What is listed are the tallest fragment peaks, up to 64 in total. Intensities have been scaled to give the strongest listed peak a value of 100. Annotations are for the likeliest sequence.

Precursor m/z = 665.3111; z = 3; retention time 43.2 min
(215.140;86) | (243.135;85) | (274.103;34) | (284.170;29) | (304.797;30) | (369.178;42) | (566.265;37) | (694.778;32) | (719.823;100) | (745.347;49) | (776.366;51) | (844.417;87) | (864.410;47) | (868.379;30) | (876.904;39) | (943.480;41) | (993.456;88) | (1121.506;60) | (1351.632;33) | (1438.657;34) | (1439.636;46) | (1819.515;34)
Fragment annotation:
215.140 → a2
243.135 → b2
274.103 → int DTG
719.823 → y14(2+)
776.366 → y15(2+)
864.410 → y8
993.456 → y9
1121.506 → y11
1438.657 → y14
Best hit: LEEALSTEGAEDTGNSDKK
Confidence in the match: good, 90%
Close rivals: nothing close
PTMs: none
Formula: C80H132N22O37
Theoretical neutral mass: 1992.9124 Da
Precursor error: -0.5 ppm
Explained intensity: 53%
Measured neutral mass: 1992.911 Da

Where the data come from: Source organism: Mus musculus. The digest was prepared with trypsin. The mass spectrometer used was Orbitrap Exploris 480, with HCD as the fragmentation method.